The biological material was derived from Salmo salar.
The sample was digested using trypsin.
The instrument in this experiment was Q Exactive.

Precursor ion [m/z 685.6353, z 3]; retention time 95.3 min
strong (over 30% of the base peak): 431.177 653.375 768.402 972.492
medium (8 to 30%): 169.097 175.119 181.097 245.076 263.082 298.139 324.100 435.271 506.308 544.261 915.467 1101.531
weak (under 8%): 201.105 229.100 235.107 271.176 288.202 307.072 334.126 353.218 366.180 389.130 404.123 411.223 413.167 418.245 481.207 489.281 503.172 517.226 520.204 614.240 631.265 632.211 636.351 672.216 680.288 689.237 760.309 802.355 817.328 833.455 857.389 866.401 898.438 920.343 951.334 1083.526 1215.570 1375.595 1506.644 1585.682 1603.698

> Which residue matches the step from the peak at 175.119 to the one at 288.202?
A difference of 113.083 is observed; it matches leucine or isoleucine (L/I), residue mass 113.084.

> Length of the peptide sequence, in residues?
Its length is 16 residues.

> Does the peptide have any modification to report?
Yes, specifically carbamidomethylation on C2 and carbamidomethylation on C6.

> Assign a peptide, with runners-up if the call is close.
1. YC(+57.02)KPMC(+57.02)NEGFDFAFLR, 99%

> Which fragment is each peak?
653.375	y5
768.402	y6
972.492	y8
506.308	y4
175.119	y1
435.271	y3
915.467	y7
324.100	b2
1101.531	y9
389.130	internal PMC(+57.02)
288.202	y2
1215.570	y10
632.211	internal PMC(+57.02)NE
201.105	internal PM-CO
229.100	internal PM
271.176	y2-NH3
503.172	internal PMC(+57.02)N
1083.526	y9-H2O
418.245	y3-NH3
1603.698	y13
1375.595	y11
866.401	y14 2+
366.180	internal FAF
489.281	y4-NH3
404.123	internal C(+57.02)NE
517.226	internal C(+57.02)KPM
802.355	y13 2+
636.351	y5-NH3
857.389	y14-H2O 2+
481.207	internal FDFA
680.288	b5
1506.644	y12
689.237	internal PMC(+57.02)NEG
898.438	y7-NH3
1585.682	y13-H2O